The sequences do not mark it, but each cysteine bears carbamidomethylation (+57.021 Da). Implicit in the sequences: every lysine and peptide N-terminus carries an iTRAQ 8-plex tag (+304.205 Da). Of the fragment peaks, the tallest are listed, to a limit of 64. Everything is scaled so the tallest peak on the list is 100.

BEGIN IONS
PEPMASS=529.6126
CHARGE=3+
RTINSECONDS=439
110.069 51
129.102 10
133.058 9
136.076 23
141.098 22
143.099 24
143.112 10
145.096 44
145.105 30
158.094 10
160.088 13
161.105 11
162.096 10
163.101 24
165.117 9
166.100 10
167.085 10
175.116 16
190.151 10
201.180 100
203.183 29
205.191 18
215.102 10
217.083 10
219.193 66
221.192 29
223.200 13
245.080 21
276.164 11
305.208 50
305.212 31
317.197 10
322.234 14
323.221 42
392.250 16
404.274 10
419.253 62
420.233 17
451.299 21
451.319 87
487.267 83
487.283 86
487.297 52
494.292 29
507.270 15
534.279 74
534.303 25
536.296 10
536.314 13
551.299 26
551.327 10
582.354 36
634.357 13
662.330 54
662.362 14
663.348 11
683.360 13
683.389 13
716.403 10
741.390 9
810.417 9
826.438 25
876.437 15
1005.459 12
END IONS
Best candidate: NDQVDEMK [99%]
Modified residues: only the fixed ones | Calculated mass: 1585.8231 Da | Error: -4.5 ppm | Explained intensity: 25% | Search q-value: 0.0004 | Organism: Arachis hypogaea | Precursor neutral mass: 1585.816 Da | Order not shown by the fragments: none
Fragment matches: 305.212 -> intact tag; 419.253 -> b1; 451.319 -> y1; 534.279 -> b2; 582.354 -> y2; 634.357 -> a3; 662.330 -> b3; 826.438 -> y4; 876.437 -> b5; 1005.459 -> b6

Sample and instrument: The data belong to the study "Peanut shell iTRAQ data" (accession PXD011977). Species sampled: Arachis hypogaea. Sample conditions: run type: fraction series; material: shell; extract: high-pH reversed-phase peptide fraction; itraq channels: mixed treatment conditions. Peptides were generated by digestion with trypsin. Source instrument: TripleTOF 5600.